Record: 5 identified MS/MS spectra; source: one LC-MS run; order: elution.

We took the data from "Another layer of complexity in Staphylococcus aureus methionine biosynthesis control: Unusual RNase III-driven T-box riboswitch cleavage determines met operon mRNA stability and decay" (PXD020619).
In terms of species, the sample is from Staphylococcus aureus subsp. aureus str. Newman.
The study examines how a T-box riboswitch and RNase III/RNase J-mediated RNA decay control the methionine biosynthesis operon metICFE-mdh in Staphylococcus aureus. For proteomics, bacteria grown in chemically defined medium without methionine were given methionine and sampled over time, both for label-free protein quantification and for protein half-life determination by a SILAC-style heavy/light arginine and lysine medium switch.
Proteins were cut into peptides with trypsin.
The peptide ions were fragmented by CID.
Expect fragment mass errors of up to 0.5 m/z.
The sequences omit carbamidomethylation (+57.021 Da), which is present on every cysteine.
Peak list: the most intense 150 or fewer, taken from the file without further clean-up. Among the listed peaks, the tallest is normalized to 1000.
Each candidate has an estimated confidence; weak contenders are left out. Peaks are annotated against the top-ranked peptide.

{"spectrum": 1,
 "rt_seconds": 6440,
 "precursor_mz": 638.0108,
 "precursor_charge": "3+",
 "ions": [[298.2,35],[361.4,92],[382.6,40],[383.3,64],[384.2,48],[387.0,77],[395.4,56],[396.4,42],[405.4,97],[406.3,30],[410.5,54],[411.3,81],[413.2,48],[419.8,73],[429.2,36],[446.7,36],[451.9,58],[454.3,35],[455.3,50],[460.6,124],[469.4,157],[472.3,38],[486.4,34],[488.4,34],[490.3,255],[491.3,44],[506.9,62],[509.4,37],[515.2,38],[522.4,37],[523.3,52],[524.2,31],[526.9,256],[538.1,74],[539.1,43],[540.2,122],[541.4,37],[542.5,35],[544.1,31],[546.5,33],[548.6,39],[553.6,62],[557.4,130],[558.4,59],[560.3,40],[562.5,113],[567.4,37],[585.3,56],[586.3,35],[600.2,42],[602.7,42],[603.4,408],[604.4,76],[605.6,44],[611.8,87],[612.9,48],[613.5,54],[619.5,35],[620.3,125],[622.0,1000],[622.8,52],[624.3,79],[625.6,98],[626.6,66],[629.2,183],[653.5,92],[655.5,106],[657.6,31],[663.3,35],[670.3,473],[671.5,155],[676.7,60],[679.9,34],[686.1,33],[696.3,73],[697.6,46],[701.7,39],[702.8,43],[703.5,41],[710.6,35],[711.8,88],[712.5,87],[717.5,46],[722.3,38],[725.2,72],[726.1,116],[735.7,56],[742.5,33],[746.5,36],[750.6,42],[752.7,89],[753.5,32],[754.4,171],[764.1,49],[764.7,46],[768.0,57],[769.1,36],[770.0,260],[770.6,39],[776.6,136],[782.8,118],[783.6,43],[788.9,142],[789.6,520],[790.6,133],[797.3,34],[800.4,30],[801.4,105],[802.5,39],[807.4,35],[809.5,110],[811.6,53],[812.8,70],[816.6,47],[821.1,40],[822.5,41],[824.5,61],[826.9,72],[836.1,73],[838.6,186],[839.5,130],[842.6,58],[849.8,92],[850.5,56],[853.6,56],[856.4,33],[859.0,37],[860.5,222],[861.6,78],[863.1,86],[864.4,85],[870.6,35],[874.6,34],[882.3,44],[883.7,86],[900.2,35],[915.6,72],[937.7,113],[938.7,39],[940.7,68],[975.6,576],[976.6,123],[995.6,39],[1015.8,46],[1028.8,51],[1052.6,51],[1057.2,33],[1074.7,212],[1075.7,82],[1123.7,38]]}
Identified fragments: 361.4 -> y3; 490.3 -> y4; 603.4 -> y5; 789.6 -> y6; 860.5 -> y7; 975.6 -> y8; 1074.7 -> y9; 622.0 -> y11++; 670.3 -> b6; 838.6 -> b8; 937.7 -> b9; 469.4 -> b9++; 1052.6 -> b10; 526.9 -> b10++; 1123.7 -> b11; 562.5 -> b11++; 655.5 -> b12++; 711.8 -> b13++; 776.6 -> b14++; 883.7 -> b16++; 770.0 -> y14-H2O++; 491.3 -> y4 13C; 604.4 -> y5 13C; 671.5 -> b6 13C; 790.6 -> y6 13C; 861.6 -> y7 13C; 938.7 -> b9 13C; 976.6 -> y8 13C; 1075.7 -> y9 13C
Match: IKNEGQPAVDAWLETLK
Match probability: 0.99
Alternatives: none close
Monoisotopic mass: 1911.0102 Da
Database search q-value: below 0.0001

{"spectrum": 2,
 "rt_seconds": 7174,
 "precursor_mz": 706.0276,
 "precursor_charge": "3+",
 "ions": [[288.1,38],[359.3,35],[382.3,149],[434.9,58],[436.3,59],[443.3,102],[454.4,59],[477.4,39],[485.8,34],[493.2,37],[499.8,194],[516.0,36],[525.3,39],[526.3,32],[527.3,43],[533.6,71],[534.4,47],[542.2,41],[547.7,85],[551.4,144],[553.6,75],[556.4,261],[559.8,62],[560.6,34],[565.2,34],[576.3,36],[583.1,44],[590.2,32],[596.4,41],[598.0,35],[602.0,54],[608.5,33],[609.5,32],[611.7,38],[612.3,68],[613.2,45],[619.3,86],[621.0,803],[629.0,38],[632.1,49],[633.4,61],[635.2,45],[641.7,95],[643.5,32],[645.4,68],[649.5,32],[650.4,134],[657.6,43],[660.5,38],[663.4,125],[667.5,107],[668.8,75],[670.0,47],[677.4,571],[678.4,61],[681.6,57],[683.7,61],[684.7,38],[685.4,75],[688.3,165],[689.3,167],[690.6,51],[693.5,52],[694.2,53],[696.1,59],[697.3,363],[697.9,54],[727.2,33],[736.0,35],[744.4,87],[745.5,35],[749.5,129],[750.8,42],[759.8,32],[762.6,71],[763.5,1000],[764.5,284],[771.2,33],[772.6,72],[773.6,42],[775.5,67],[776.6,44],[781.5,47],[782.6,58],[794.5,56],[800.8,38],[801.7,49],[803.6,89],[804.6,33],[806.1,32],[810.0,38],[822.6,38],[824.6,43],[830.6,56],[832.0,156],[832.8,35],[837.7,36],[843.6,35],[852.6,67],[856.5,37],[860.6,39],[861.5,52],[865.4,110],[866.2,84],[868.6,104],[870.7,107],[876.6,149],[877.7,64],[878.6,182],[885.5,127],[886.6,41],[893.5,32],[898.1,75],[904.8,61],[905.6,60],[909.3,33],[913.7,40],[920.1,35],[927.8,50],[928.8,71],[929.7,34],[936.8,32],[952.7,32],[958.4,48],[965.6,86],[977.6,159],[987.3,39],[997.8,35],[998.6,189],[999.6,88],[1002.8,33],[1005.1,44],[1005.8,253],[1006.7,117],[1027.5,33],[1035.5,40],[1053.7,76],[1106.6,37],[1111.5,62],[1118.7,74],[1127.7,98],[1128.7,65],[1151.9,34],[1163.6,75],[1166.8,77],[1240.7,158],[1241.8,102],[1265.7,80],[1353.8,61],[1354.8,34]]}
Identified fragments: 454.4 -> y4; 763.5 -> y7; 876.6 -> y8; 1005.8 -> y9; 1118.7 -> y10; 885.5 -> b7; 443.3 -> b7++; 998.6 -> b8; 499.8 -> b8++; 1111.5 -> b9; 556.4 -> b9++; 1240.7 -> b10; 621.0 -> b10++; 1353.8 -> b11; 677.4 -> b11++; 832.0 -> b14++; 382.3 -> y7++ or b3-H2O; 764.5 -> y7 13C; 877.7 -> y8 13C; 886.6 -> b7 13C; 999.6 -> b8 13C; 1006.7 -> y9 13C; 1241.8 -> b10 13C; 1354.8 -> b11 13C
Match: HDFNQQDLIEIPIVYGSK
Match probability: 0.99
Alternatives: none close
Monoisotopic mass: 2115.0637 Da
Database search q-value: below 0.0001

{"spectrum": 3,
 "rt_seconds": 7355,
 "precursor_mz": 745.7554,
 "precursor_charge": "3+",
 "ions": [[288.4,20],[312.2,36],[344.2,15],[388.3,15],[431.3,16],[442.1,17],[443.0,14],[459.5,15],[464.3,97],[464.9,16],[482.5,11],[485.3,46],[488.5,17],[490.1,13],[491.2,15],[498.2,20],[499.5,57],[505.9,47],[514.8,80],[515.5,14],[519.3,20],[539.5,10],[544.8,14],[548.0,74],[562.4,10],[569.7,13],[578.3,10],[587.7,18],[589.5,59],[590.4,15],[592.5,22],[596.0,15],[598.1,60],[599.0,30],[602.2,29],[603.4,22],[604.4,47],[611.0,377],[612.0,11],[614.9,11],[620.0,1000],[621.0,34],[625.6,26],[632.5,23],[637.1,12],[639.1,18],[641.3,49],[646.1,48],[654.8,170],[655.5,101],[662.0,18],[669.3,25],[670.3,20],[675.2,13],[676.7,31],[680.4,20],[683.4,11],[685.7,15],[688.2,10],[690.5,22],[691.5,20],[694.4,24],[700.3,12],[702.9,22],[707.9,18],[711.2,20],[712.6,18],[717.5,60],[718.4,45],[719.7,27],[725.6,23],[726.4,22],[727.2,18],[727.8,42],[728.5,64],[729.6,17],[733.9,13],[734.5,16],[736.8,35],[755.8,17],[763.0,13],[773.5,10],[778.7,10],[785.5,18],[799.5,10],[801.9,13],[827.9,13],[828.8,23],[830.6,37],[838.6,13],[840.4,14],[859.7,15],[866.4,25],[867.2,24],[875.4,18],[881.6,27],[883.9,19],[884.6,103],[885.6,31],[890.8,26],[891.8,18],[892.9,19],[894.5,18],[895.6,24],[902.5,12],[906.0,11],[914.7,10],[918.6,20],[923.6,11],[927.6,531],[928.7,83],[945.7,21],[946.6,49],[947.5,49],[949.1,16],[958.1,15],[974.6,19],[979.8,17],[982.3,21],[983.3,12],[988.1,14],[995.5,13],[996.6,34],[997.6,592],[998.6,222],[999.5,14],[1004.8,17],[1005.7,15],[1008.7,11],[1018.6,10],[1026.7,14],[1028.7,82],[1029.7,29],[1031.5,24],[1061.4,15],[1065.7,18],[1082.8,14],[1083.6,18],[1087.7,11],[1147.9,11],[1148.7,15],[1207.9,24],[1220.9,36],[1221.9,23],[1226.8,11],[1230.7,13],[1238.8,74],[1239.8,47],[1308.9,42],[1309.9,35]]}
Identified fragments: 288.4 -> y2; 717.5 -> y6; 830.6 -> y7; 927.6 -> y8; 1028.7 -> y9; 514.8 -> y9++; 1238.8 -> y11; 620.0 -> y11++; 464.3 -> b4; 884.6 -> b8; 997.6 -> b9; 548.0 -> b10++; 1207.9 -> b11; 604.4 -> b11++; 1308.9 -> b12; 654.8 -> b12++; 611.0 -> y11-H2O++; 885.6 -> b8 13C; 928.7 -> y8 13C; 998.6 -> b9 13C; 1029.7 -> y9 13C; 1239.8 -> y11 13C; 1309.9 -> b12 13C
Match: VINHYGSLIPLTPLDNSLLR
Match probability: 0.99
Alternatives: none close
Monoisotopic mass: 2234.2423 Da
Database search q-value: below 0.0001

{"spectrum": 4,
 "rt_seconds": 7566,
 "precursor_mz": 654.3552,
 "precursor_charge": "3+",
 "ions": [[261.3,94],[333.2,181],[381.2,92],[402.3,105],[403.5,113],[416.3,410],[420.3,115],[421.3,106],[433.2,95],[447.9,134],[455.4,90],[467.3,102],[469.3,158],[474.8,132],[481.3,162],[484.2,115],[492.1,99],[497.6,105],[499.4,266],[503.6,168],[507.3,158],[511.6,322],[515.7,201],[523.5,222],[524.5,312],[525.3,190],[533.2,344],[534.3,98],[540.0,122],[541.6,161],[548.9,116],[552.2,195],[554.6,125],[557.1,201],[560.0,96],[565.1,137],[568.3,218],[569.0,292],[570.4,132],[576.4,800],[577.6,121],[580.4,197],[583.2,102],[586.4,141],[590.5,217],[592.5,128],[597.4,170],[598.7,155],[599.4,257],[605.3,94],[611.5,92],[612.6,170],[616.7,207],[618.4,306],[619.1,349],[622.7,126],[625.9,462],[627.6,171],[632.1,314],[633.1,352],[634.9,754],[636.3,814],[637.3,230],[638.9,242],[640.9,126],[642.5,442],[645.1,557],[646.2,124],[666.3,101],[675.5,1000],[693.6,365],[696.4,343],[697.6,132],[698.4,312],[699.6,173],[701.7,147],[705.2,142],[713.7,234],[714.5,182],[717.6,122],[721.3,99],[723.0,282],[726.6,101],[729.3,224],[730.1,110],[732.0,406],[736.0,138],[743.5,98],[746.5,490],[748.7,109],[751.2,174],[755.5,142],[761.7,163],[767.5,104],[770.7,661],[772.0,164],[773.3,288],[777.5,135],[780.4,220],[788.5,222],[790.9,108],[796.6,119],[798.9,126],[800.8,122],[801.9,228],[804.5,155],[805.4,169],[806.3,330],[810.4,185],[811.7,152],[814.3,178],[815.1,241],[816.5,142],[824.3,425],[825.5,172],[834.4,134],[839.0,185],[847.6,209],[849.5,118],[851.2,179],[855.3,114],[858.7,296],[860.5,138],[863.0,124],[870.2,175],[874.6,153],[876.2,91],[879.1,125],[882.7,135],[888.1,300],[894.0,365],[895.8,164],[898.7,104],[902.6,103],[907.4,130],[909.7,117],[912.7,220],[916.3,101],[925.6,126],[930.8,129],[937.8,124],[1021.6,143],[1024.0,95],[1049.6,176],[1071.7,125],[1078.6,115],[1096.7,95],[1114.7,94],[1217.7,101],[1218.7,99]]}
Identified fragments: 416.3 -> y4; 576.4 -> y5; 675.5 -> y6; 746.5 -> y7; 847.6 -> y8; 474.8 -> y9++; 1049.6 -> y10; 696.4 -> y13++; 732.0 -> y14++; 788.5 -> y15++; 824.3 -> y16++; 888.1 -> y17++; 937.8 -> y18++; 499.4 -> b5; 570.4 -> b6; 698.4 -> b7; 507.3 -> b10++; 1114.7 -> b11; 693.6 -> b14++; 858.7 -> b17++; 894.0 -> b18++; 481.3 -> b5-H2O; 577.6 -> y5 13C
Match: SVQAIAQTLTTTAVCGLAR
Match probability: 0.99
Alternatives: none close
Monoisotopic mass: 1960.0412 Da
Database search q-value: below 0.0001

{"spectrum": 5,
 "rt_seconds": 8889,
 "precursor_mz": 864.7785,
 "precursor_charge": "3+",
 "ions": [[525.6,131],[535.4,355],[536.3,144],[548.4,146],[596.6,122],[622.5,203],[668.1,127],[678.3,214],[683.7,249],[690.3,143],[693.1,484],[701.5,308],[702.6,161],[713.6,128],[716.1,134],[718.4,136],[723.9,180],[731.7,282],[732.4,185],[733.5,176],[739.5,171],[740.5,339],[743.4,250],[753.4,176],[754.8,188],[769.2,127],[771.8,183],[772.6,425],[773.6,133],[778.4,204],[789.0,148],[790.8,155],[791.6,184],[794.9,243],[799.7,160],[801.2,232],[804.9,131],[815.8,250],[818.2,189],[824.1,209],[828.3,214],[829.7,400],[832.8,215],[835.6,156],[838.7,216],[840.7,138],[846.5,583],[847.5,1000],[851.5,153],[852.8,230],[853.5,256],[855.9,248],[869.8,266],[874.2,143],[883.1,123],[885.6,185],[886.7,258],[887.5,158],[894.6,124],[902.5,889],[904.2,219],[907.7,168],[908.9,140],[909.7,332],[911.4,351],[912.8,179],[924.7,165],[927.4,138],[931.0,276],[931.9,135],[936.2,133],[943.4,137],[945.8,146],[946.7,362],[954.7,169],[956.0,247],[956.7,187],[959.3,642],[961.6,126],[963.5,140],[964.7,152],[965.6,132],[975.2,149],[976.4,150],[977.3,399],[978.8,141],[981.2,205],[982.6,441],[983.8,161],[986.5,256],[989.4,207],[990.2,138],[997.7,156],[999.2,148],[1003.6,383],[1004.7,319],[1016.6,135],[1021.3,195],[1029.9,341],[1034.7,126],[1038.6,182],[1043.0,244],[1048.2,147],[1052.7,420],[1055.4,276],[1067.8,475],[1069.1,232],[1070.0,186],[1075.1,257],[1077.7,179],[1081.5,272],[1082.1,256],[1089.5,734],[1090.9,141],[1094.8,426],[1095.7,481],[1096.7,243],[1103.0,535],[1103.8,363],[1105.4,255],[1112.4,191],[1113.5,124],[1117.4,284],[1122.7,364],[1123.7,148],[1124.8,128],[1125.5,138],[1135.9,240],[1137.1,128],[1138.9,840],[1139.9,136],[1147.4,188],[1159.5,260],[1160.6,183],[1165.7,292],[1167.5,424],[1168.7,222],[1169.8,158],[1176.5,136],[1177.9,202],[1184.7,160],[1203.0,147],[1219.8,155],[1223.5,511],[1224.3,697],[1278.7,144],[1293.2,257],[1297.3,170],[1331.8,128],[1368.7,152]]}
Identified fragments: 535.4 -> y4; 739.5 -> y6; 853.5 -> y7; 982.6 -> y8; 1095.7 -> y9; 1168.7 -> b11; 693.1 -> b13++; 1029.9 -> b19++; 1103.0 -> b20++; 1223.5 -> b22++ or y22-H2O++; 536.3 -> y4 13C; 983.8 -> y8 13C; 1096.7 -> y9 13C; 1169.8 -> b11 13C
Match: EIADNADNVLLDTIIENGFFIQK
Match probability: 0.90
Alternatives: none close
Monoisotopic mass: 2591.3119 Da
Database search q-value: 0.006